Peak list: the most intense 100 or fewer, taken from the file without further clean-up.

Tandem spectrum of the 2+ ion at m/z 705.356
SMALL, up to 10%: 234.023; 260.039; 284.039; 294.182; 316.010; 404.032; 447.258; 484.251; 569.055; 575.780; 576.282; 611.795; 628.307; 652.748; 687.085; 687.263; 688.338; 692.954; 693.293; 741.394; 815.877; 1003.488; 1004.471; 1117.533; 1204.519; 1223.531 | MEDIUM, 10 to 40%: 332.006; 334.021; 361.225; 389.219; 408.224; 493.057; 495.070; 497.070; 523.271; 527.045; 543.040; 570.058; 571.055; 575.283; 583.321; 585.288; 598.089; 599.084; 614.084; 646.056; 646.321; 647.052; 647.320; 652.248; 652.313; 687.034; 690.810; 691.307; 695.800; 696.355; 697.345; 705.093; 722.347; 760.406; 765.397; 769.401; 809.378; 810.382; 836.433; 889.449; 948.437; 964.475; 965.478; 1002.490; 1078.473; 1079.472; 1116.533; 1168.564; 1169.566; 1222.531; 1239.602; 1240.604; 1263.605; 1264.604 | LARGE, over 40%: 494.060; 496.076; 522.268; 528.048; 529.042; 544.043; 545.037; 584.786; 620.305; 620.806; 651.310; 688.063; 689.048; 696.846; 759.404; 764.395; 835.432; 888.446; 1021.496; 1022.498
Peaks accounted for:
294.182 y2
361.225 a4
389.219 b4
408.224 y3
522.268 y4
523.271 y4 iso1
575.283 b6
576.282 b6 iso1
584.786 y10²⁺
585.288 y10²⁺ iso1
611.795 y11-NH3²⁺
620.305 y11²⁺
620.806 y11²⁺ iso1
628.307 b7-H2O
646.321 b7
647.320 b7 iso1
651.310 y5
652.313 y5 iso1
696.355 precursor-H2O²⁺
696.846 precursor-NH3²⁺
697.345 precursor-NH3²⁺ iso1
741.394 b8-H2O
759.404 b8
760.406 b8 iso1
764.395 y6
765.397 y6 iso1
835.432 y7
836.433 y7 iso1
888.446 b9
889.449 b9 iso1
964.475 y8
965.478 y8 iso1
1002.490 b10
1003.488 b10 iso1
1004.471 y9-NH3
1021.496 y9
1022.498 y9 iso1
1116.533 b11
1117.533 b11 iso1
1168.564 y10
1169.566 y10 iso1
1239.602 y11
1240.604 y11 iso1
1263.605 b12
1264.604 b12 iso1
Possible identities:
  AVAFGEALENNFK, 99%
Elemental formula: C64H96N16O20; Monoisotopic mass: 1408.6987 Da; Matched intensity: 56%; Backbone bonds with an ion: 11 of 12; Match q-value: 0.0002; Species: Staphylococcus aureus; Residues whose order the peaks leave open: A1-V2

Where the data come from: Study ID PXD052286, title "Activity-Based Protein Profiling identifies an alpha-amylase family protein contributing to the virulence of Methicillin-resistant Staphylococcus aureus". The material is from Staphylococcus aureus. Conditions of this sample: strain: USA300 JE2; material: cells; medium: tryptic soy agar with 100 mM MgCl2; time: 24 h growth; extract: streptavidin enrichment of probe-labelled proteins. The protease here was trypsin. Spectra were recorded on LTQ Orbitrap using CID fragmentation.